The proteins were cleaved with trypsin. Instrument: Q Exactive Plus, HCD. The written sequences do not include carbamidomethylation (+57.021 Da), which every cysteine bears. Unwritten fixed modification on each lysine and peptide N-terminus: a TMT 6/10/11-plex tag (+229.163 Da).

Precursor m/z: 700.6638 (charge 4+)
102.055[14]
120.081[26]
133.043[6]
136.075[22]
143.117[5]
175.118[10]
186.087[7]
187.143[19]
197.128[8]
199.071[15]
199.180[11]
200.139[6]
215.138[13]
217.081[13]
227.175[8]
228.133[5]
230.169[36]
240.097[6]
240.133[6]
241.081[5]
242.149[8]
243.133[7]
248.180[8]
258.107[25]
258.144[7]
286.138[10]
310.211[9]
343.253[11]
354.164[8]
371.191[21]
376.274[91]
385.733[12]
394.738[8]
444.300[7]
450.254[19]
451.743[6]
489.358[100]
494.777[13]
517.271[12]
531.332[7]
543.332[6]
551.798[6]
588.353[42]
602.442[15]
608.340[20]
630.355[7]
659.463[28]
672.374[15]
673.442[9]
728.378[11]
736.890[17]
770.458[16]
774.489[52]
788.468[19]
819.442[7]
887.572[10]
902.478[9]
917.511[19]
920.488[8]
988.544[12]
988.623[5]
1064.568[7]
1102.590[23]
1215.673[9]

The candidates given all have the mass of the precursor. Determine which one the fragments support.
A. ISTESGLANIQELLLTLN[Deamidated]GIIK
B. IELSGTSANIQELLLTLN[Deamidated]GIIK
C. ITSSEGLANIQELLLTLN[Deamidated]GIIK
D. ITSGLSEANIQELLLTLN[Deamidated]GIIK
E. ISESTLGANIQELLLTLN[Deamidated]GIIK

D (ITSGLSEANIQELLLTLN[Deamidated]GIIK).

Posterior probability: 99%
Peak annotations: [(102.055, "imm(E)"), (186.087, "internal AN"), (187.143, "internal LT-CO"), (197.128, "internal LT-H2O"), (199.071, "internal SE-H2O"), (199.180, "internal LL-CO"), (200.139, "internal NI-CO"), (215.138, "internal LT"), (217.081, "internal SE"), (227.175, "internal LL"), (228.133, "internal NI"), (230.169, "cleaved tag"), (240.097, "internal QE-H2O"), (240.133, "internal SGL-H2O"), (242.149, "internal IQ"), (243.133, "internal EL"), (258.107, "internal QE"), (258.144, "internal SGL"), (286.138, "internal LN[Deamidated]G"), (343.253, "b1"), (371.191, "internal IQE"), (376.274, "y1"), (444.300, "b2"), (489.358, "y2"), (531.332, "b3"), (588.353, "b4"), (602.442, "y3"), (659.463, "y4"), (770.458, "b6-H2O"), (774.489, "y5"), (788.468, "b6"), (887.572, "y6"), (917.511, "b7"), (988.544, "b8"), (988.623, "y7"), (1102.590, "b9"), (1215.673, "b10")]